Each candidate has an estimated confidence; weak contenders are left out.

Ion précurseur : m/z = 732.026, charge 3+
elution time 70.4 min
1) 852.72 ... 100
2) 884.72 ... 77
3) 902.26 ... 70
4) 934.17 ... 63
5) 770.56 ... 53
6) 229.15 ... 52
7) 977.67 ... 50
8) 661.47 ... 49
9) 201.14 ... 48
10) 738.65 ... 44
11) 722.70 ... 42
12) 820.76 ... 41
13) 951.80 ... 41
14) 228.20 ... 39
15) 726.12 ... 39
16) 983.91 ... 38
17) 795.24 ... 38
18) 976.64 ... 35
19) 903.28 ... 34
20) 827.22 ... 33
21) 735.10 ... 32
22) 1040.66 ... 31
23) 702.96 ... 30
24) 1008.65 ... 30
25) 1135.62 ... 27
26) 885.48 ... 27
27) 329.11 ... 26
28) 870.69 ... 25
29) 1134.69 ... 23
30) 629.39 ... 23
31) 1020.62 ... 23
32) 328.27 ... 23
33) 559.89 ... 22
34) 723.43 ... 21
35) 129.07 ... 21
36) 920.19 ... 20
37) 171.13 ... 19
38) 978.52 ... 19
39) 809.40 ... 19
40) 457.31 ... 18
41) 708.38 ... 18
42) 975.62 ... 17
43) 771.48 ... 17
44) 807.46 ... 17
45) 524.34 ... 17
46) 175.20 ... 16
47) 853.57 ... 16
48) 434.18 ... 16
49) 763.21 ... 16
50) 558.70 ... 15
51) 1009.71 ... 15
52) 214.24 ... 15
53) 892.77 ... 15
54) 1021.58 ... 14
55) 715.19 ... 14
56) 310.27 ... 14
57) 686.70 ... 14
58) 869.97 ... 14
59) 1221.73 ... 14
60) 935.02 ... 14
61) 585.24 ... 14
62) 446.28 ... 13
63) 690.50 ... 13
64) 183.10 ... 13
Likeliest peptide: EVVVDLAM[Oxidation]PM[Oxidation]ADGREFNLR
Est. probability: 99%
Backbone bonds with an ion: 9 of 18 | Precursor neutral mass: 2193.056 Da
Fragment matches:
1) 852.72 ... 100 unknown
2) 884.72 ... 77 y15 2+
3) 902.26 ... 70 unknown
4) 934.17 ... 63 y16 2+
5) 770.56 ... 53 y13 2+
6) 229.15 ... 52 b2
7) 977.67 ... 50 unknown
8) 661.47 ... 49 y11 2+
9) 201.14 ... 48 a2
10) 738.65 ... 44 unknown
11) 722.70 ... 42 unknown
12) 820.76 ... 41 unknown
13) 951.80 ... 41 unknown
14) 228.20 ... 39 unknown
15) 726.12 ... 39 unknown
16) 983.91 ... 38 y17 2+
17) 795.24 ... 38 unknown
18) 976.64 ... 35 unknown
19) 903.28 ... 34 unknown
20) 827.22 ... 33 y14 2+
21) 735.10 ... 32 y12 2+
22) 1040.66 ... 31 unknown
23) 702.96 ... 30 unknown
24) 1008.65 ... 30 unknown
25) 1135.62 ... 27 unknown
26) 885.48 ... 27 unknown
27) 329.11 ... 26 unknown
28) 870.69 ... 25 unknown
29) 1134.69 ... 23 unknown
30) 629.39 ... 23 unknown
31) 1020.62 ... 23 unknown
32) 328.27 ... 23 b3
33) 559.89 ... 22 unknown
34) 723.43 ... 21 unknown
35) 129.07 ... 21 unknown
36) 920.19 ... 20 unknown
37) 171.13 ... 19 unknown
38) 978.52 ... 19 unknown
39) 809.40 ... 19 unknown
40) 457.31 ... 18 unknown
41) 708.38 ... 18 b7-H2O
42) 975.62 ... 17 unknown
43) 771.48 ... 17 unknown
44) 807.46 ... 17 unknown
45) 524.34 ... 17 b5-H2O
46) 175.20 ... 16 y1
47) 853.57 ... 16 unknown
48) 434.18 ... 16 unknown
49) 763.21 ... 16 unknown
50) 558.70 ... 15 unknown
51) 1009.71 ... 15 unknown
52) 214.24 ... 15 unknown
53) 892.77 ... 15 unknown
54) 1021.58 ... 14 unknown
55) 715.19 ... 14 unknown
56) 310.27 ... 14 b3-H2O
57) 686.70 ... 14 unknown
58) 869.97 ... 14 unknown
59) 1221.73 ... 14 unknown
60) 935.02 ... 14 unknown
61) 585.24 ... 14 unknown
62) 446.28 ... 13 y7 2+
63) 690.50 ... 13 unknown
64) 183.10 ... 13 unknown

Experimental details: Digestion: trypsin. Which instrument? Orbitrap Eclipse. Low-resolution MS/MS; allow 0.5 m/z on fragment masses.